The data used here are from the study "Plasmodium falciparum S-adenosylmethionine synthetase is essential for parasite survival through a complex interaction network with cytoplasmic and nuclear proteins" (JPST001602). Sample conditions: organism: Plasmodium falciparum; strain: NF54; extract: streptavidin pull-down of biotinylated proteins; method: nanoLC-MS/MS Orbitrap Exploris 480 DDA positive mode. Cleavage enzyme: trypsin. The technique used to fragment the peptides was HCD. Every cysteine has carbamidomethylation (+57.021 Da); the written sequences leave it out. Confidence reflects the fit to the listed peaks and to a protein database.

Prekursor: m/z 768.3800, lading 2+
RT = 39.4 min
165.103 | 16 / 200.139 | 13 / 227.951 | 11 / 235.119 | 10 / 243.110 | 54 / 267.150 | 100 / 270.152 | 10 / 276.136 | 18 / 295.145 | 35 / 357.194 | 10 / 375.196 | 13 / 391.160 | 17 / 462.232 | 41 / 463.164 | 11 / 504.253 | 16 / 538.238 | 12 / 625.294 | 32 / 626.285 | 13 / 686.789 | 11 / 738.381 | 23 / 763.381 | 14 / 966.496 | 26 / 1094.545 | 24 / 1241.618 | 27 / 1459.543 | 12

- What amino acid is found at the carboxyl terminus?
  K = lysine.

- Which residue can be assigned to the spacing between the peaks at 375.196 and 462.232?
  A residue mass of 87.032, that of serine (S), matches the observed gap of 87.036.

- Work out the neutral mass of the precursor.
  It is 1534.745 Da, since (m/z − 1.00728) × 2 gives that value.

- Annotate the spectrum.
  267.150 (a_2) | 462.232 (y_4) | 295.145 (b_2) | 625.294 (y_5) | 1241.618 (y_10) | 966.496 (y_8) | 1094.545 (y_9) | 738.381 (y_6) | 276.136 (int FQ) | 391.160 (int FQD) | 375.196 (y_3)

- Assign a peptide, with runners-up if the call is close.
  FFFQDLIYSNNK - 99%

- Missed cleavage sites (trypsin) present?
  It has none.